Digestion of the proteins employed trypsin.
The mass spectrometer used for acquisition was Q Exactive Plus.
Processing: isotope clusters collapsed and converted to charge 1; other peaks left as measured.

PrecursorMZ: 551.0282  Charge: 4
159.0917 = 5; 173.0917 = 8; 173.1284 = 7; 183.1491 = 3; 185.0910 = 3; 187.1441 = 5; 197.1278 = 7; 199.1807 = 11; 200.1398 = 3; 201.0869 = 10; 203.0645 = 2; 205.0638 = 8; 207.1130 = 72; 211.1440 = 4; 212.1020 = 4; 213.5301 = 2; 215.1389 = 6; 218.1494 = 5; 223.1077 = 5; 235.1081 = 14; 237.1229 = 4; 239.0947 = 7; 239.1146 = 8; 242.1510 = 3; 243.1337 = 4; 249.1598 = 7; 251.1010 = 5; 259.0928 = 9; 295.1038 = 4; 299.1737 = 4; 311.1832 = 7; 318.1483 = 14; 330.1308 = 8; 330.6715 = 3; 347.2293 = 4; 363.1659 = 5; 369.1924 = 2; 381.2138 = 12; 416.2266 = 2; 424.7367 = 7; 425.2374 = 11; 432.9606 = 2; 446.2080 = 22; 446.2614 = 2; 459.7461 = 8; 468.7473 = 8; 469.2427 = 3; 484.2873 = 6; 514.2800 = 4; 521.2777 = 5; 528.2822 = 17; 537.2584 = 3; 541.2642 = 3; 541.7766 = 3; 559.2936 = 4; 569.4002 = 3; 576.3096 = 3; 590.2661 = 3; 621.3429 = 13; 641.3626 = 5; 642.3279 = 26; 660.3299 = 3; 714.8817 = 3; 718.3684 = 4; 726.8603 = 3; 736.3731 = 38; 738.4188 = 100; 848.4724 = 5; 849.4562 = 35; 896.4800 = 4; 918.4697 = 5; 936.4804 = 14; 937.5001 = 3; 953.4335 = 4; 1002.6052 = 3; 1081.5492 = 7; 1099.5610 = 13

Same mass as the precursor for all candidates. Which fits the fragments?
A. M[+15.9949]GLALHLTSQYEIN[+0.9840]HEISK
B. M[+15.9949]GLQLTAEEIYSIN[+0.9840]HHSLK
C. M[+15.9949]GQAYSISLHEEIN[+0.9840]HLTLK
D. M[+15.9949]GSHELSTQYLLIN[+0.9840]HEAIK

Selected: B, M[+15.9949]GLQLTAEEIYSIN[+0.9840]HHSLK. Matched b and y ions: 3 for A, 15 for B, 1 for C and 2 for D.

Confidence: confident
Ions assigned: 205.0638 (b2+), 299.1737 (int(GLQ)), 311.1832 (y5++), 318.1483 (b3+), 330.1308 (int(AEE)), 347.2293 (y3+), 416.2266 (y7-H2O++), 425.2374 (y7++), 446.2080 (b4+), 459.7461 (y8-H2O++), 468.7473 (y8++), 484.2873 (y4+), 541.2642 (y9-H2O++), 541.7766 (y9-NH3++), 559.2936 (b5+), 621.3429 (y5+), 642.3279 (b6-H2O+), 660.3299 (b6+), 718.3684 (y6-H2O+), 726.8603 (y12-H2O++), 736.3731 (y6+), 849.4562 (y7+), 918.4697 (y8-H2O+), 936.4804 (y8+), 1081.5492 (y9-H2O+), 1099.5610 (y9+)